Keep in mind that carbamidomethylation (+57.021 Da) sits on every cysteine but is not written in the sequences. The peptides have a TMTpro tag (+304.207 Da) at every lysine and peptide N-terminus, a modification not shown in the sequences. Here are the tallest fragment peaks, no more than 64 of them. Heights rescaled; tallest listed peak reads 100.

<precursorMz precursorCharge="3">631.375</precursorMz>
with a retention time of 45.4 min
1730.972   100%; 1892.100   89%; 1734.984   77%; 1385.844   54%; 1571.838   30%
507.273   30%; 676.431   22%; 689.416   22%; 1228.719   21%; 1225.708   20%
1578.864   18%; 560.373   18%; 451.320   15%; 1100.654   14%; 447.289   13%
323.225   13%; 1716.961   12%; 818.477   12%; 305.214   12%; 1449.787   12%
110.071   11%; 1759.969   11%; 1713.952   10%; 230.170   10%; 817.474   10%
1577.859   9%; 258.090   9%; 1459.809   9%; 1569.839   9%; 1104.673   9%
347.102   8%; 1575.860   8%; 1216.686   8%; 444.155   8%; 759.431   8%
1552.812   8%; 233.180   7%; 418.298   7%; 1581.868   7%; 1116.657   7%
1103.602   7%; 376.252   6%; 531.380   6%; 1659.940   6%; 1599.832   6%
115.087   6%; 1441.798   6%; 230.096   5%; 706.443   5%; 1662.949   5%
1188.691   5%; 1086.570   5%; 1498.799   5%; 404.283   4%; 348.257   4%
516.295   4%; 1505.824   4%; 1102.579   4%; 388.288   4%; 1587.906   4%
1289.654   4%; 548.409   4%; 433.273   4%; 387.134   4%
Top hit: SDIRPTELPQK (prob. 99%)
PTMs: only the fixed ones
Formula: C71[13C]14H144N18[15N]4O25
Share of listed intensity explained: 30%
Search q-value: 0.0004
From protein: APC regulator of WNT signaling pathway 2 (Apc2, A0ABK0LAD0)
Position in protein: 1741-1751
Taxon: Rattus norvegicus
Residues whose order the peaks leave open: S1-D2, I3-R4, P5-E7, P9-Q10
Annotation: 451.320 (y1); 676.431 (y3); 1116.657 (y7); 1385.844 (y9); 507.273 (b2); 1103.602 (b7); 1216.686 (b8); 1441.798 (b10); 759.431 (b4-NH3); 1086.570 (b7-NH3); 1188.691 (a8); 1892.100 (parent); 305.214 (cleaved tag)

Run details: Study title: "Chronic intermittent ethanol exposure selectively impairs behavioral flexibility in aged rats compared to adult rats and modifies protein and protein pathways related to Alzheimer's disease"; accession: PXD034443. Sampled organism(s): Rattus norvegicus. Hippocampus homogenized in 8 M urea/HEPES by sonication, reduced with TCEP, alkylated with iodoacetamide, trypsin digested; TMTpro labelled, fractionated, phosphopeptides enriched for phospho runs; analysed on Q Exactive HF. Conditions of this sample: material: hippocampus; time: aged (70 weeks old at start); tmt mix: ethanol gavage and water gavage rats; fraction: 2. The sample was digested using trypsin. Instrument for these spectra: Q Exactive HF.